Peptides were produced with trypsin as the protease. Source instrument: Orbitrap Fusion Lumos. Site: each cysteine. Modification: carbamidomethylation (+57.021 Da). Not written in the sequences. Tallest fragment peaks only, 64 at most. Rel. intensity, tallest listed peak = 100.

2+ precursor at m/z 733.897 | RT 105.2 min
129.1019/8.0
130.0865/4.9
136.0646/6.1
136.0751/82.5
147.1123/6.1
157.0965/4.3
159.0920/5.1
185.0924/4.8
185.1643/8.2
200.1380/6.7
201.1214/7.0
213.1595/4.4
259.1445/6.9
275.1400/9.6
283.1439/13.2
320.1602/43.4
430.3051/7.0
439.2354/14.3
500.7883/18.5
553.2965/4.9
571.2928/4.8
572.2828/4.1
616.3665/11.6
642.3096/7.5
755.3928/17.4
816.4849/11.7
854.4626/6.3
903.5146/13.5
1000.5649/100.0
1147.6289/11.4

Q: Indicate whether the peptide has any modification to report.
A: No, nothing to report.

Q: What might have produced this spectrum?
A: VGYFPSSLGEAIVK (confidence 0.99)

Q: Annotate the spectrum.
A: 129.1019 -> a2, 130.0865 -> y1-NH3, 136.0751 -> imm(Y), 147.1123 -> y1, 157.0965 -> b2, 185.0924 -> int PS, 185.1643 -> int IV-CO, 201.1214 -> int SL, 213.1595 -> int IV, 320.1602 -> b3, 430.3051 -> y4, 500.7883 -> y10++, 616.3665 -> y6, 816.4849 -> y8, 903.5146 -> y9, 1000.5649 -> y10, 1147.6289 -> y11

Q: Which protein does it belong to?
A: Caskin-1 (CASKIN1, Q8WXD9), residues 334 to 347.

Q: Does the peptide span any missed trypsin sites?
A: No, none.

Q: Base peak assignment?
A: The ion y10 gives the peak at m/z 1000.5649; it corresponds to the last 10 residues (PSSLGEAIVK), charge 1+.

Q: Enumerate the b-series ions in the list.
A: b2 and b3.